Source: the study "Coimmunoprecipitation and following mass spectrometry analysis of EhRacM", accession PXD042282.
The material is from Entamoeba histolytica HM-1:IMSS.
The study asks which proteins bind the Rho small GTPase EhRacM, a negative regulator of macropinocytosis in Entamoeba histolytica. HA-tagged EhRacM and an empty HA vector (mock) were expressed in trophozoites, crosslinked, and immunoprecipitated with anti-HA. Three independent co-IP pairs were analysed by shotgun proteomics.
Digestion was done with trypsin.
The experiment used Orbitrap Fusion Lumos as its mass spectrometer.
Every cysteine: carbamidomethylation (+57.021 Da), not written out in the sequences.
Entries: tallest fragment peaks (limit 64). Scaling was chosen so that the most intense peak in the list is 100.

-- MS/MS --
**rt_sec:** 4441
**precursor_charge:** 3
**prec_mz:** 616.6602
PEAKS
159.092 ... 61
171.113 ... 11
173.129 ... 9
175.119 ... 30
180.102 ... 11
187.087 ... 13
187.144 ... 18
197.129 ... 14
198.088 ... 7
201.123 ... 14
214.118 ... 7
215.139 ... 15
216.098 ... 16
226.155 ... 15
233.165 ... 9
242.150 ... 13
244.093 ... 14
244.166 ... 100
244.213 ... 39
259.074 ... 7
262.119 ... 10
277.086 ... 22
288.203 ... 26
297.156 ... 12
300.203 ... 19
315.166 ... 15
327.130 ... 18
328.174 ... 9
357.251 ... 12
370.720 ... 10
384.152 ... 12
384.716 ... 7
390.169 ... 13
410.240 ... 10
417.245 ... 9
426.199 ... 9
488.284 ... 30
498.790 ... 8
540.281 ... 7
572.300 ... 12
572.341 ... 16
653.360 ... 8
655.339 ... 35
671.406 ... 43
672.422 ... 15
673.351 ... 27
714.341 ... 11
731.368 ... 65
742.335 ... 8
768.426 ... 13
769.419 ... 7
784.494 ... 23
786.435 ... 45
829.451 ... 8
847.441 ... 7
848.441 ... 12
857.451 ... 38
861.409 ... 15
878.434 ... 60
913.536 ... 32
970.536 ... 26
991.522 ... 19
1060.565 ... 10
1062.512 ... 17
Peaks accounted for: {"159.09": "immonium W", "175.12": "y(1)", "288.20": "y(2)", "417.25": "y(3)", "488.28": "y(4)", "540.28": "b(5)-H2O", "653.36": "b(6)-H2O", "714.34": "y(6)-NH3", "731.37": "y(6)", "829.45": "a(7)", "857.45": "b(7)", "861.41": "y(7)-NH3", "878.43": "y(7)", "970.54": "b(8)", "991.52": "y(8)"}
Proposed peptide: KVDQSLWLFNEAEIR
Confidence: 0.99
Modified residues: none
Elemental formula: C84H130N22O25
Theoretical neutral mass: 1846.9577 Da
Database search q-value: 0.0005
Taxon: Entamoeba histolytica
Order taken from the database: K1-W7, N10-E11
Probably mixed in: KNETVTLM[Oxidation]EIVNTLPK (3+, m/z 616.01): y(2) 244.17, y(3) 357.25, b(5) 572.30, y(5) 572.34, y(6) 671.41, b(6) 673.35, y(7) 784.49, b(7) 786.44, y(8) 913.54, y(9) 1060.57, b(9) 1062.51